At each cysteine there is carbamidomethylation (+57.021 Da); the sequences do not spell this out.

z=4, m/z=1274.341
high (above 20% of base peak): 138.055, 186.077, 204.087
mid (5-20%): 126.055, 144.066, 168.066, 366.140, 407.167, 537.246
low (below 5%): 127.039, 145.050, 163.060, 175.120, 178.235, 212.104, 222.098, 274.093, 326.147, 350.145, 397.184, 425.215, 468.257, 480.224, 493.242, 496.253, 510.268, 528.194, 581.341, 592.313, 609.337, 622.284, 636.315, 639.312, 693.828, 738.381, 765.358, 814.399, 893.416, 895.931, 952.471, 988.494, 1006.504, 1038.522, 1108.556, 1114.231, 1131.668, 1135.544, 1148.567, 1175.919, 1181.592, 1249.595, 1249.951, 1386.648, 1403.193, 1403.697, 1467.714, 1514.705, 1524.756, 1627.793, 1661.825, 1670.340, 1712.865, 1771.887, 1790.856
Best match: VPNNALEGLENLTALYLQHNEIQEVGSSMR, glycosylated (about 1753 Da of glycan, composition uncertain), taking the precursor as the M+2 isotope peak
Confidence: 0.90
Could also be: n/a
Observed mass: 5093.335 Da
Fragment ions: 138.06 (oxonium HexNAc fragment), 144.07 (oxonium HexNAc fragment), 168.07 (oxonium HexNAc-2H2O), 175.12 (y1), 186.08 (oxonium HexNAc-H2O), 204.09 (oxonium HexNAc), 212.10 (int PN), 326.15 (int PNN), 366.14 (oxonium HexHexNAc), 397.18 (int PNNA), 425.22 (b4), 468.26 (a5), 480.22 (y4), 496.25 (b5), 510.27 (int PNNAL), 528.19 (oxonium Hex2HexNAc), 537.25 (y5), 581.34 (a6), 592.31 (b6-NH3), 609.34 (b6), 636.32 (y6), 639.31 (int PNNALE), 693.83 (y12 2+), 738.38 (b7), 765.36 (y7), 814.40 (y14 2+), 893.42 (y8), 895.93 (y15 2+), 952.47 (y16 2+), 988.49 (y9-H2O), 1006.50 (y9), 1038.52 (y18 2+), 1135.54 (y10), 1181.59 (Y1 3+), 1249.60 (y11), 1386.65 (y12), 1514.71 (y13), 1627.79 (y14), 1670.34 (Y0 2+), 1771.89 (Y1 2+), 1790.86 (y15)

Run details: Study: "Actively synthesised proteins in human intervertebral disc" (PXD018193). The specimen is from Homo sapiens. Experimental condition: material: annulus fibrosus; clinical group: adolescent idiopathic scoliosis (young, non-degenerated); treatment: ex vivo explant culture with heavy arginine and lysine in hypoxia (1% oxygen); time: 7 days; medium: arginine- and lysine-free alpha-MEM with 10% dialysed FBS, Arg6 and Lys4. Digestion protease: trypsin. Measured on Orbitrap Fusion Lumos (HCD).